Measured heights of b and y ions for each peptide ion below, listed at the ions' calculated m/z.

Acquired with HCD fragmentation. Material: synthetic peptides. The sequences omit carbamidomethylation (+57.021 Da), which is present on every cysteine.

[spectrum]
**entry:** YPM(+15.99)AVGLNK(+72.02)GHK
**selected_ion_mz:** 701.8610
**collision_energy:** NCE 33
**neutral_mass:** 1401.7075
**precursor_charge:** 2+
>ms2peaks
x: 1142.599 | rel_int: 21 | ann: y_10
x: 995.563 | rel_int: 52 | ann: y_9
x: 924.526 | rel_int: 40 | ann: y_8
x: 825.458 | rel_int: 100 | ann: y_7
x: 768.436 | rel_int: 10 | ann: y_6
x: 655.352 | rel_int: 17 | ann: y_5
x: 620.329 | rel_int: 72 | ann: y_11++
x: 578.264 | rel_int: 9 | ann: b_5
x: 571.803 | rel_int: 14 | ann: y_10++
x: 541.309 | rel_int: 11 | ann: y_4
x: 479.196 | rel_int: 16 | ann: b_4
x: 408.159 | rel_int: 7 | ann: b_3
x: 341.193 | rel_int: 12 | ann: y_3
x: 284.172 | rel_int: 11 | ann: y_2
x: 261.123 | rel_int: 14 | ann: b_2
x: 147.113 | rel_int: 12 | ann: y_1

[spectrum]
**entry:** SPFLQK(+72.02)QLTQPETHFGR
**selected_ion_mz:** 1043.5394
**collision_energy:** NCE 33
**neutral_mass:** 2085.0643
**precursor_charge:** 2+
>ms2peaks
x: 1901.987 | rel_int: 2 | ann: y_15
x: 1754.918 | rel_int: 6 | ann: y_14
x: 1641.834 | rel_int: 18 | ann: y_13
x: 1513.776 | rel_int: 39 | ann: y_12
x: 1469.763 | rel_int: 3 | ann: b_12
x: 1313.660 | rel_int: 48 | ann: y_11
x: 1185.601 | rel_int: 47 | ann: y_10
x: 1115.609 | rel_int: 2 | ann: b_9
x: 1072.517 | rel_int: 61 | ann: y_9
x: 1014.562 | rel_int: 2 | ann: b_8
x: 1000.023 | rel_int: 2 | ann: y_16++
x: 971.469 | rel_int: 21 | ann: y_8
x: 901.478 | rel_int: 7 | ann: b_7
x: 843.411 | rel_int: 100 | ann: y_7
x: 773.419 | rel_int: 12 | ann: b_6
x: 746.358 | rel_int: 4 | ann: y_6
x: 617.315 | rel_int: 30 | ann: y_5
x: 573.303 | rel_int: 20 | ann: b_5
x: 516.268 | rel_int: 18 | ann: y_4
x: 445.245 | rel_int: 26 | ann: b_4
x: 379.209 | rel_int: 18 | ann: y_3
x: 332.160 | rel_int: 72 | ann: b_3
x: 232.140 | rel_int: 15 | ann: y_2
x: 185.092 | rel_int: 26 | ann: b_2
x: 175.119 | rel_int: 10 | ann: y_1

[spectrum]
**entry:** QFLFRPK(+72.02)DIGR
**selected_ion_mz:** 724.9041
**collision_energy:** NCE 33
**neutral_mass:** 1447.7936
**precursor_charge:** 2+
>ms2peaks
x: 1274.689 | rel_int: 9 | ann: b_10
x: 1104.584 | rel_int: 77 | ann: b_8
x: 757.420 | rel_int: 27 | ann: y_6
x: 692.388 | rel_int: 8 | ann: b_5
x: 345.224 | rel_int: 100 | ann: y_3
x: 276.134 | rel_int: 11 | ann: b_2
x: 232.140 | rel_int: 7 | ann: y_2
x: 175.119 | rel_int: 42 | ann: y_1

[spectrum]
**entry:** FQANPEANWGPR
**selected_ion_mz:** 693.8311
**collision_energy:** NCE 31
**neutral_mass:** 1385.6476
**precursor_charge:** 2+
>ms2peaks
x: 1239.587 | rel_int: 1 | ann: y_11
x: 1111.528 | rel_int: 56 | ann: y_10
x: 1058.469 | rel_int: 1 | ann: b_9
x: 1040.491 | rel_int: 29 | ann: y_9
x: 926.448 | rel_int: 100 | ann: y_8
x: 872.390 | rel_int: 1 | ann: b_8
x: 829.395 | rel_int: 8 | ann: y_7
x: 758.347 | rel_int: 1 | ann: b_7
x: 700.353 | rel_int: 15 | ann: y_6
x: 687.310 | rel_int: 1 | ann: b_6
x: 629.315 | rel_int: 10 | ann: y_5
x: 620.297 | rel_int: 1 | ann: y_11++
x: 556.268 | rel_int: 3 | ann: y_10++
x: 463.728 | rel_int: 18 | ann: y_8++
x: 461.214 | rel_int: 9 | ann: b_4
x: 347.171 | rel_int: 21 | ann: b_3
x: 329.193 | rel_int: 10 | ann: y_3
x: 276.134 | rel_int: 80 | ann: b_2
x: 272.172 | rel_int: 8 | ann: y_2
x: 175.119 | rel_int: 19 | ann: y_1

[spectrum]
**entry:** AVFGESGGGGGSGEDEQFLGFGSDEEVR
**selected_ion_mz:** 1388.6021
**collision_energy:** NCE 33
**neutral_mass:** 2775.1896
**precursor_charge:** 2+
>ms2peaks
x: 1255.595 | rel_int: 39 | ann: y_11
x: 1108.527 | rel_int: 66 | ann: y_10
x: 995.443 | rel_int: 100 | ann: y_9
x: 791.353 | rel_int: 43 | ann: y_7
x: 532.273 | rel_int: 35 | ann: y_4
x: 175.119 | rel_int: 33 | ann: y_1

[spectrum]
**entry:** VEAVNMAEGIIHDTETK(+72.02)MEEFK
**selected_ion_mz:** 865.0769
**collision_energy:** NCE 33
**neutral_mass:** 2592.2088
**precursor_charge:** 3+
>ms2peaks
x: 1949.916 | rel_int: 1 | ann: y_16
x: 1878.879 | rel_int: 3 | ann: y_15
x: 1749.836 | rel_int: 6 | ann: y_14
x: 1692.815 | rel_int: 2 | ann: y_13
x: 1579.731 | rel_int: 20 | ann: y_12
x: 1466.647 | rel_int: 39 | ann: y_11
x: 1329.588 | rel_int: 30 | ann: y_10
x: 1247.577 | rel_int: 3 | ann: y_21++
x: 1214.561 | rel_int: 16 | ann: y_9
x: 1183.056 | rel_int: 14 | ann: y_20++
x: 1147.538 | rel_int: 6 | ann: y_19++
x: 1113.513 | rel_int: 6 | ann: y_8
x: 1098.003 | rel_int: 26 | ann: y_18++
x: 1040.982 | rel_int: 12 | ann: y_17++
x: 984.471 | rel_int: 11 | ann: y_7
x: 975.462 | rel_int: 19 | ann: y_16++
x: 939.943 | rel_int: 11 | ann: y_15++
x: 883.423 | rel_int: 8 | ann: y_6
x: 875.422 | rel_int: 13 | ann: y_14++
x: 846.911 | rel_int: 2 | ann: y_13++
x: 790.369 | rel_int: 7 | ann: y_12++
x: 733.827 | rel_int: 19 | ann: y_11++
x: 715.344 | rel_int: 2 | ann: b_7
x: 683.307 | rel_int: 14 | ann: y_5
x: 644.307 | rel_int: 2 | ann: b_6
x: 552.266 | rel_int: 10 | ann: y_4
x: 513.267 | rel_int: 2 | ann: b_5
x: 442.215 | rel_int: 1 | ann: y_6++
x: 423.224 | rel_int: 8 | ann: y_3
x: 399.224 | rel_int: 3 | ann: b_4
x: 300.155 | rel_int: 74 | ann: b_3
x: 294.181 | rel_int: 27 | ann: y_2
x: 229.118 | rel_int: 100 | ann: b_2
x: 147.113 | rel_int: 11 | ann: y_1

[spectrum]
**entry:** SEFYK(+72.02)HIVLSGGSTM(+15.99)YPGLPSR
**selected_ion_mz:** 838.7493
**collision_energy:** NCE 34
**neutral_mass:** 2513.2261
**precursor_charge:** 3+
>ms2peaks
x: 1438.699 | rel_int: 2 | ann: y_14
x: 1390.700 | rel_int: 3 | ann: b_12
x: 1333.679 | rel_int: 2 | ann: b_11
x: 1325.615 | rel_int: 4 | ann: y_13
x: 1276.657 | rel_int: 2 | ann: b_10
x: 1238.583 | rel_int: 3 | ann: y_12
x: 1189.625 | rel_int: 12 | ann: b_9
x: 1181.562 | rel_int: 2 | ann: y_11
x: 1124.541 | rel_int: 1 | ann: y_10
x: 1076.541 | rel_int: 25 | ann: b_8
x: 1037.508 | rel_int: 4 | ann: y_9
x: 994.517 | rel_int: 2 | ann: y_18++
x: 977.473 | rel_int: 22 | ann: b_7
x: 936.461 | rel_int: 10 | ann: y_8
x: 864.389 | rel_int: 22 | ann: b_6
x: 863.411 | rel_int: 2 | ann: b_15++
x: 789.425 | rel_int: 34 | ann: y_7
x: 727.330 | rel_int: 3 | ann: b_5
x: 626.362 | rel_int: 100 | ann: y_6
x: 538.774 | rel_int: 1 | ann: b_8++
x: 529.309 | rel_int: 15 | ann: y_5
x: 527.214 | rel_int: 2 | ann: b_4
x: 489.240 | rel_int: 2 | ann: b_7++
x: 472.288 | rel_int: 4 | ann: y_4
x: 432.698 | rel_int: 1 | ann: b_6++
x: 395.216 | rel_int: 1 | ann: y_7++
x: 364.150 | rel_int: 6 | ann: b_3
x: 359.204 | rel_int: 38 | ann: y_3
x: 313.685 | rel_int: 15 | ann: y_6++
x: 262.151 | rel_int: 3 | ann: y_2
x: 217.082 | rel_int: 14 | ann: b_2
x: 175.119 | rel_int: 13 | ann: y_1

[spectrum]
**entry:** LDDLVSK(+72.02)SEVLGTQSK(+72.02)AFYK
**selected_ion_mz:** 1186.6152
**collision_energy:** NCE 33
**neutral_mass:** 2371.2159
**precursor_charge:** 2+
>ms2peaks
x: 1816.933 | rel_int: 24 | ann: y_15
x: 1529.785 | rel_int: 27 | ann: y_13
x: 1442.753 | rel_int: 13 | ann: y_12
x: 1313.710 | rel_int: 27 | ann: y_11
x: 1214.642 | rel_int: 36 | ann: y_10
x: 1101.557 | rel_int: 60 | ann: y_9
x: 815.430 | rel_int: 15 | ann: y_6
x: 643.330 | rel_int: 32 | ann: b_6
x: 556.298 | rel_int: 10 | ann: b_5
x: 528.282 | rel_int: 23 | ann: y_4
x: 457.229 | rel_int: 18 | ann: b_4
x: 344.145 | rel_int: 100 | ann: b_3
x: 310.176 | rel_int: 15 | ann: y_2
x: 229.118 | rel_int: 19 | ann: b_2
x: 147.113 | rel_int: 18 | ann: y_1